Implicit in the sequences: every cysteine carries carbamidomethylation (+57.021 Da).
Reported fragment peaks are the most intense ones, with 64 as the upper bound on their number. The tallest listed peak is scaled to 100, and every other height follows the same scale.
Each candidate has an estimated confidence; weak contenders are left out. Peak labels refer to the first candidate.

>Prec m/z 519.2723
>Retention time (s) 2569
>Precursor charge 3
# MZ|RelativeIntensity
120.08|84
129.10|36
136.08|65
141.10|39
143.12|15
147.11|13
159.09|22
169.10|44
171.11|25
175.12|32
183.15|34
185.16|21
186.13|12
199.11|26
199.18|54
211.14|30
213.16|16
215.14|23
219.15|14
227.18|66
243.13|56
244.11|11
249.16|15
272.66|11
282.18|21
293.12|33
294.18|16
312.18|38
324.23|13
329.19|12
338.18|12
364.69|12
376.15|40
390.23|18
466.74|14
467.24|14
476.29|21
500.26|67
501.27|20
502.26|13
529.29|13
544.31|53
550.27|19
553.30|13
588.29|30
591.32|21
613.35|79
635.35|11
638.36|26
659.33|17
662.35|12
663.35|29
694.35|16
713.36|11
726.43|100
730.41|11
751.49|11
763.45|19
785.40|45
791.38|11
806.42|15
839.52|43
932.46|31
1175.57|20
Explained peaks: 120.08 Imm-F; 141.10 a2; 159.09 Imm-W; 169.10 b2; 175.12 y1; 282.18 b3; 364.69 y6(2+); 466.74 y8(2+); 467.24 y8(2+) iso1; 476.29 y4; 588.29 y10(2+); 591.32 y5; 694.35 y12(2+); 785.40 y7; 932.46 y8; 1175.57 y10
Proposed peptide: PALVGWFGHDLSTR
Chance of being right: 99%
Runners-up: none close
PTMs: none
Molecular formula: C72H106N20O19
Calculated mass: 1554.7943 Da
Share of listed intensity explained: 26%
Backbone bonds with an ion: 9 of 13
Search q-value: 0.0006
Protein's organism: Mus musculus
Neutral mass: 1554.795 Da
Stretches of unproven order: P1-A2, G5-W6, L11-T13

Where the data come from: The sample was obtained from Mus musculus. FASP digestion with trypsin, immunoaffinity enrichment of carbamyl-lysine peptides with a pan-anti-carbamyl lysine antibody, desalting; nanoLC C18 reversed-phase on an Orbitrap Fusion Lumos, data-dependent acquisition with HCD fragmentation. Sample details: material: liver; extract: carbamyl-lysine peptide immunoenrichment. For digestion, trypsin was used. The instrument was Orbitrap Fusion Lumos, and the fragmentation method was HCD.